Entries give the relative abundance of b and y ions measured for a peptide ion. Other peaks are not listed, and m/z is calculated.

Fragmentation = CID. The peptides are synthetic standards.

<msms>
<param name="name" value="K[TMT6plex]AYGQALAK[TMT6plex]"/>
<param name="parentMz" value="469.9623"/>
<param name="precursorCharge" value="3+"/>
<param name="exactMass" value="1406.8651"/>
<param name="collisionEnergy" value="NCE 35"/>
<mz_array>280.702 316.221 376.276 380.250 389.226 408.761 424.745 429.302 447.313 481.287 490.292 516.806 525.811 560.397 592.366 631.434 649.387 777.446 848.483</mz_array>
<intensity_array>3 4 57 5 14 6 63 7 99 63 2 100 2 43 3 11 2 4 2</intensity_array>
<label>"y3^2" "y4^2" "y1" "y5^2" "b5^2" "y6^2" "b6^2" "b2" "y2" "b7^2" "y7^2" "b8^2" "y8^2" "y3" "b3" "y4" "b4" "b5" "b6"</label>
</msms>

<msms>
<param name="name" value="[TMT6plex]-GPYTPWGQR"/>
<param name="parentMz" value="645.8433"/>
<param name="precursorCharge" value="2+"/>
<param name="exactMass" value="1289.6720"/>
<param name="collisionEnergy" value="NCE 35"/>
<mz_array>287.192 303.178 322.169 360.199 372.693 384.244 502.751 546.278 547.308 648.355 744.379 745.408 907.442 931.488 988.509 1004.495 1116.568</mz_array>
<intensity_array>52 3 1 10 2 3 4 12 92 26 26 13 10 72 36 100 53</intensity_array>
<label>"b1" "y2" "y5^2" "y3" "y6^2" "b2" "y8^2" "y4" "b3" "b4" "y6" "b5" "y7" "b6" "b7" "y8" "b8"</label>
</msms>

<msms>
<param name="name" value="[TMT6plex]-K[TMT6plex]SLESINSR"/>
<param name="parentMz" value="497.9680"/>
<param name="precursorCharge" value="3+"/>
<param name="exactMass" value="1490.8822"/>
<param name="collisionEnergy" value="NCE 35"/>
<mz_array>175.119 188.601 245.143 262.151 288.659 294.218 337.734 353.180 376.194 394.276 409.722 453.238 458.797 489.278 502.313 558.855 576.310 587.428 615.877 659.393 674.460 705.353 818.437 905.469 916.587 1003.619</mz_array>
<intensity_array>33 2 7 13 4 24 29 4 9 31 4 7 100 56 36 45 51 4 82 98 4 35 15 22 2 2</intensity_array>
<label>"y1" "y3^2" "y4^2" "y2" "y5^2" "b1^2" "b2^2" "y6^2" "y3" "b3^2" "y7^2" "y8^2" "b4^2" "y4" "b5^2" "b6^2" "y5" "b1" "b7^2" "b8^2" "b2" "y6" "y7" "y8" "b4" "b5"</label>
</msms>

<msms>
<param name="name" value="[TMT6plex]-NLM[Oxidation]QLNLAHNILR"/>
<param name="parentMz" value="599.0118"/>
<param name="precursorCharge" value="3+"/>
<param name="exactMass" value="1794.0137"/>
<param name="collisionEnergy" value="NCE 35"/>
<mz_array>175.119 288.203 326.698 344.213 362.217 401.287 418.759 457.297 475.780 515.330 532.322 604.333 640.853 652.389 669.869 697.874 723.426 732.391 754.416 810.958 836.510 845.475 950.553 959.518 1063.637 1072.602 1143.639</mz_array>
<intensity_array>6 8 32 9 17 12 18 27 21 52 23 21 20 100 8 14 77 53 27 38 27 14 36 20 6 6 9</intensity_array>
<label>"y1" "y2" "y5^2" "b1" "y6^2" "y3" "y7^2" "b2" "y8^2" "y4" "y9^2" "b3" "b9^2" "y5" "y11^2" "b10^2" "y6" "b4" "b11^2" "b12^2" "y7" "b5" "y8" "b6" "y9" "b7" "b8"</label>
</msms>

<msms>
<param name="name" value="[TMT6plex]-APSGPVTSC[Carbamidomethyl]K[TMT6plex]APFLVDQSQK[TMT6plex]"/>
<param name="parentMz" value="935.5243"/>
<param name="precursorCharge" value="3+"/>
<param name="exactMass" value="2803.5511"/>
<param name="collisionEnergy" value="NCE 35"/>
<mz_array>301.207 376.276 485.292 504.334 542.314 591.366 645.866 681.385 719.425 722.405 738.435 757.924 806.450 834.452 839.482 860.014 879.984 983.545 986.061 1034.069 1043.574 1046.604 1086.545 1107.603 1132.130 1151.119 1160.640 1193.673 1204.156 1215.149 1252.683 1290.725 1361.763 1514.840</mz_array>
<intensity_array>7 6 1 3 2 7 1 1 35 23 5 50 1 15 4 5 15 7 15 2 67 6 2 9 6 2 5 2 3 12 100 34 8 2</intensity_array>
<label>"b1" "y1" "b3" "y2" "b4" "y3" "y9^2" "y10^2" "y4" "b10^2" "b6" "b11^2" "b12^2" "y5" "b7" "y11^2" "b13^2" "y13^2" "b15^2" "y14^2" "b16^2" "y7" "b9" "b17^2" "y16^2" "b18^2" "y17^2" "y8" "y18^2" "b19^2" "y19^2" "y9" "y10" "b11"</label>
</msms>

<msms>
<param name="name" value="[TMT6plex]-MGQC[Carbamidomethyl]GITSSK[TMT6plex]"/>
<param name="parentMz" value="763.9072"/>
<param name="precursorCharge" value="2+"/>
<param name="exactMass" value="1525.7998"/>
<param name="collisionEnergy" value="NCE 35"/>
<mz_array>361.211 376.276 418.232 463.308 546.291 550.340 651.387 706.321 821.493 876.427 977.475 981.524 1064.507 1109.582 1151.539 1166.604</mz_array>
<intensity_array>32 27 19 31 45 50 100 43 52 62 34 53 17 10 14 70</intensity_array>
<label>"b1" "y1" "b2" "y2" "b3" "y3" "y4" "b4" "y6" "b6" "b7" "y7" "b8" "y8" "b9" "y9"</label>
</msms>

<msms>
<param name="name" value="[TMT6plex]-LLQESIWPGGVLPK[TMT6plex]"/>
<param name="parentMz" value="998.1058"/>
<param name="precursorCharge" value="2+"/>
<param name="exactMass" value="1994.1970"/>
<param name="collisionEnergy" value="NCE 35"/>
<mz_array>343.254 376.276 456.338 473.328 584.397 586.413 685.481 713.440 742.502 799.524 800.472 896.577 913.556 1082.656 1099.635 1195.740 1196.688 1253.709 1282.772 1310.731 1409.799 1411.815 1522.883 1539.873 1652.957</mz_array>
<intensity_array>4 12 7 72 8 13 6 17 5 9 27 100 56 38 83 6 5 3 11 4 15 6 31 4 3</intensity_array>
<label>"b1" "y1" "b2" "y2" "b3" "y3" "y4" "b4" "y5" "y6" "b5" "y7" "b6" "y8" "b7" "y9" "b8" "b9" "y10" "b10" "b11" "y11" "b12" "y12" "y13"</label>
</msms>

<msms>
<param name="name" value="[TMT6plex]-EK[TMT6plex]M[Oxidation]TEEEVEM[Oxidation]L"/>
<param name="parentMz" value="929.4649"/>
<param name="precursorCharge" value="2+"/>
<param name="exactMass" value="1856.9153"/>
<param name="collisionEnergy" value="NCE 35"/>
<mz_array>611.823 676.344 725.879 790.400 863.918 1351.682 1450.750 1579.793</mz_array>
<intensity_array>10 40 45 100 65 5 15 5</intensity_array>
<label>"b6^2" "b7^2" "b8^2" "b9^2" "b10^2" "b7" "b8" "b9"</label>
</msms>

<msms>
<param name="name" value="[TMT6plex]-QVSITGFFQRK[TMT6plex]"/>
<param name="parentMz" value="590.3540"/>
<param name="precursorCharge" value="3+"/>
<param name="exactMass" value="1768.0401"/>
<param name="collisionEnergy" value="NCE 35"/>
<mz_array>188.642 266.692 330.721 358.229 376.276 404.256 457.297 477.790 506.301 544.329 556.824 613.366 657.413 660.435 697.393 706.417 758.461 807.504 815.482 962.551 1011.594 1109.619 1112.641 1237.678 1312.757</mz_array>
<intensity_array>1 1 6 15 15 2 8 2 4 8 5 4 31 1 10 82 5 100 12 9 2 2 3 1 1</intensity_array>
<label>"y1^2" "y2^2" "y3^2" "b1" "y1" "y4^2" "b2" "y5^2" "y6^2" "b3" "y7^2" "y8^2" "b4" "y3" "b10^2" "y10^2" "b5" "y4" "b6" "b7" "y6" "b8" "y7" "b9" "y9"</label>
</msms>

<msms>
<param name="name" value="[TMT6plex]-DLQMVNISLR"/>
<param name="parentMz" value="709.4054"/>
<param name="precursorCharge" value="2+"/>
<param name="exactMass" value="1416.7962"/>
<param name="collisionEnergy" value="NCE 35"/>
<mz_array>288.203 345.197 375.235 458.281 488.319 586.340 602.362 717.380 816.449 832.471 930.492 960.530 1043.576 1073.614 1130.608 1243.692</mz_array>
<intensity_array>4 78 9 32 10 73 24 54 67 57 64 54 52 100 33 13</intensity_array>
<label>"y2" "b1" "y3" "b2" "y4" "b3" "y5" "b4" "b5" "y7" "b6" "y8" "b7" "y9" "b8" "b9"</label>
</msms>